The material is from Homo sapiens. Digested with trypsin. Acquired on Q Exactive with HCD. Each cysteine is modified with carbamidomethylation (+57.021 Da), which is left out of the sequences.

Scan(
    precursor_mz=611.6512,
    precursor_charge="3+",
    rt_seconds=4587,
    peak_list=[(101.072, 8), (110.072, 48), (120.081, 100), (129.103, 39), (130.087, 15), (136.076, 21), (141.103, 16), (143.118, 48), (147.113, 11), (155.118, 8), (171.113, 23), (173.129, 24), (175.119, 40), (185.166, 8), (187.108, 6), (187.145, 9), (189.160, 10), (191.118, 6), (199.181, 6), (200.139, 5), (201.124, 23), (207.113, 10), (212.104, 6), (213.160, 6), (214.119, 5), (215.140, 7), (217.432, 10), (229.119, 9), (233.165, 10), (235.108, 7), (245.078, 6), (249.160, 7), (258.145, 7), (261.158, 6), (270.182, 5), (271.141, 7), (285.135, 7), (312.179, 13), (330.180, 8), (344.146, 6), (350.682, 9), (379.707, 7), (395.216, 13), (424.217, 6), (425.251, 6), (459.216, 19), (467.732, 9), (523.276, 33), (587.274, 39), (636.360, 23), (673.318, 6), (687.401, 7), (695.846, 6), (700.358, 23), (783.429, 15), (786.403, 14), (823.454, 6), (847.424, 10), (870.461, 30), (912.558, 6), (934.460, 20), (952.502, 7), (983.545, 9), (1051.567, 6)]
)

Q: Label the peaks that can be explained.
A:
Imm-Q: 101.072
Imm-H: 110.072
Imm-F: 120.081
a2: 173.129
y1: 175.119
internal VL-CO: 185.166
b2: 201.124
internal SF-CO: 207.113
internal VL: 213.160
internal SF: 235.108
internal ED: 245.078
y2: 312.179
internal SK[GG]: 330.180
internal EDV: 344.146
y5 2+: 350.682
y3-CH4SO: 395.216
y6 2+: 424.217
b3-H2O: 425.251
y3: 459.216
y7 2+: 467.732
y4-CH4SO: 523.276
y4: 587.274
y5-CH4SO: 636.360
y11 2+: 695.846
y5: 700.358
y6-CH4SO: 783.429
b6: 786.403
y6: 847.424
y7-CH4SO: 870.461
y7: 934.460
y8-CH4SO: 983.545

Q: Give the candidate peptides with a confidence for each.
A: LSK[GG]EDVLSFIQM[Oxidation]HR 99%

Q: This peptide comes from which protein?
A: Cap-specific mRNA (nucleoside-2'-O-)-methyltransferase 1 (CMTR1, Q8N1G2), residues 821 to 834.